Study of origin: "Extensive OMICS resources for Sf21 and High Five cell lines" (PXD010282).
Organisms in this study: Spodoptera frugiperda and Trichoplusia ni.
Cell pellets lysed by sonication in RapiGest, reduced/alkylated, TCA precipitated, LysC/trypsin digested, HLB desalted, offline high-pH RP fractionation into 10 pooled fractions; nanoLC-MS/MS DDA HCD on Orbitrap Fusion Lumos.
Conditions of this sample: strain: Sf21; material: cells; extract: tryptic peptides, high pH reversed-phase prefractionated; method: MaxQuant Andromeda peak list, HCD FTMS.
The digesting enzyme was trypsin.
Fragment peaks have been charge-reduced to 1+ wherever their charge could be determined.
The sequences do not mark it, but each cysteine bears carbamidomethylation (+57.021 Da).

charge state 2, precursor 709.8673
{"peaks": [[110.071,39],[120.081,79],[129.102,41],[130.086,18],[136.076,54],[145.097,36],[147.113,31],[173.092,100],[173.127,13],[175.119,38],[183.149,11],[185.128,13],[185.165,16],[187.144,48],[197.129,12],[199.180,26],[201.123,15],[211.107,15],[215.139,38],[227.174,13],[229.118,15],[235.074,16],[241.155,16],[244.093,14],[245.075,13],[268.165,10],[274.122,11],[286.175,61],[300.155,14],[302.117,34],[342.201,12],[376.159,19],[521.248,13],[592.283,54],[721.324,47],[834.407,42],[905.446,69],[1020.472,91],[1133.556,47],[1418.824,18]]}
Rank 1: TALLDALEAQW[Dioxidation]R
Probability: 0.90
Other possibilities: nothing close
Molecular formula: C62H99N17O21
Matched intensity: 58%
Backbone bonds with an ion: 9 of 11
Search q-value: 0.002
Precursor neutral mass: 1417.720 Da
Assigned peaks:
173.092 → b2
1020.472 → y8
905.446 → y7
286.175 → b3
592.283 → y4
1133.556 → y9
721.324 → y5
834.407 → y6
175.119 → y1
145.097 → a2
199.180 → internal-LL-CO
376.159 → y2-NH3
229.118 → internal-LD
201.123 → internal-LD-CO
300.155 → internal-LDA
521.248 → y3
227.174 → internal-LL
185.128 → internal-AL
342.201 → internal-LLD
268.165 → b3-H2O